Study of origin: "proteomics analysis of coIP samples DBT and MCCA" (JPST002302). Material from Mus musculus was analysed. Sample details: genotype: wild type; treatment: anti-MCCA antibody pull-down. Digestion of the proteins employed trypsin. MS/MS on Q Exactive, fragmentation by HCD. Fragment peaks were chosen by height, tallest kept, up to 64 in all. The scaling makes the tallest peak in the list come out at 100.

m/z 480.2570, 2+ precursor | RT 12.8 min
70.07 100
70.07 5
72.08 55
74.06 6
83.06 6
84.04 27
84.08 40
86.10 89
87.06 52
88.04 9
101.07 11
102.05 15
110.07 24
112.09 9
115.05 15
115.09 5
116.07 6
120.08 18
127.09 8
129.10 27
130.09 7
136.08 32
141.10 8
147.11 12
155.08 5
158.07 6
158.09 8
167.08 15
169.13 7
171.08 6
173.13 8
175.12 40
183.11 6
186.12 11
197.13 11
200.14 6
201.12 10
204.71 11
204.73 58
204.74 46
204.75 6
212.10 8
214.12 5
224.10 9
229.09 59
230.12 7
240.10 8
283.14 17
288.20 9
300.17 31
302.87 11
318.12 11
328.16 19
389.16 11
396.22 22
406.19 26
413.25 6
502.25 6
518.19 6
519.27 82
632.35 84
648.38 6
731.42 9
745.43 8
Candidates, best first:
- GGNVILAC[Carbamidomethyl]R [firm, 99%]
Chemical formula: C39H70N14O12S; Explained intensity: 48%; Cleavages seen: 6 of 8; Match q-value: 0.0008; Protein's organism: Mus musculus; Order not shown by the fragments: A7-C8
Labelled peaks: 86.10 -> L/I immonium, 632.35 -> y5+, 519.27 -> y4+, 229.09 -> b3+, 72.08 -> V immonium, 87.06 -> a2+, 175.12 -> y1+, 300.17 -> a4+, 406.19 -> y3+, 328.16 -> b4+, 115.05 -> b2+, 318.12 -> y2-NH3+, 389.16 -> y3-NH3+, 186.12 -> int NV-CO, 731.42 -> y6+, 112.09 -> R-NH3 immonium, 158.09 -> y1-NH3+, 502.25 -> y4-NH3+, 214.12 -> int NV